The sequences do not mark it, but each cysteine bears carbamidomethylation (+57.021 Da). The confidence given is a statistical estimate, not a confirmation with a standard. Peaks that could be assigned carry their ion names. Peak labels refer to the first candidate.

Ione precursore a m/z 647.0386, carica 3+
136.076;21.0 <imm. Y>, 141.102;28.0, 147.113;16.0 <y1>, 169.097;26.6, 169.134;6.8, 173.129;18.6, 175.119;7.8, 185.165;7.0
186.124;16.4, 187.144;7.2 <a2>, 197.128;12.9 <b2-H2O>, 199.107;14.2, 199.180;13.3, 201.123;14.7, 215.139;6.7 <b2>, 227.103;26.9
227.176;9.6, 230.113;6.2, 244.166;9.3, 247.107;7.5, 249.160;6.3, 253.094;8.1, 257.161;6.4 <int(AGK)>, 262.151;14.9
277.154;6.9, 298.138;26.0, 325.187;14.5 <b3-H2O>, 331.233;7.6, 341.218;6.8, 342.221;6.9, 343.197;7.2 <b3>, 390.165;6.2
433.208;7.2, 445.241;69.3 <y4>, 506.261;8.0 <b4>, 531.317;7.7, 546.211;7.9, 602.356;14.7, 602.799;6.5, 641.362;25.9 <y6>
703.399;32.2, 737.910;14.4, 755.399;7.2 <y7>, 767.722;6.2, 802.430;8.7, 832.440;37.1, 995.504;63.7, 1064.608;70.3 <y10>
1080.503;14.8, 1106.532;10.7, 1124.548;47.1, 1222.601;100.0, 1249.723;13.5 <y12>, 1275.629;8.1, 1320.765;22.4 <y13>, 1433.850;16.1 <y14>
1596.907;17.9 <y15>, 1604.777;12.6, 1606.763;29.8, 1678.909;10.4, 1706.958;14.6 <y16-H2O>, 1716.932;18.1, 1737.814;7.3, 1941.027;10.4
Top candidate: LTQYIAGKPVLNPVPSNK
Match confidence: 99%
Chemical formula: C89H147N23O25
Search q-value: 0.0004
Protein: Sodium/potassium-transporting ATPase subunit beta (NEMVEDRAFT_v1g237547, A7SVE8)
Position in protein: 82-99
Protein's organism: Nematostella vectensis
Measured neutral mass: 1938.094 Da
Order not fixed by the main ion series: L1-T2, G7-K8, P9-L11, P13-V14, P15-N17

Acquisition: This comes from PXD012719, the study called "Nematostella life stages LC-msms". This one is from Nematostella vectensis. Proteins were proteolysed with trypsin. The peptides were measured on Q Exactive. The peak lists were processed by MaxQuant, which moves fragments of known charge to their 1+ m/z.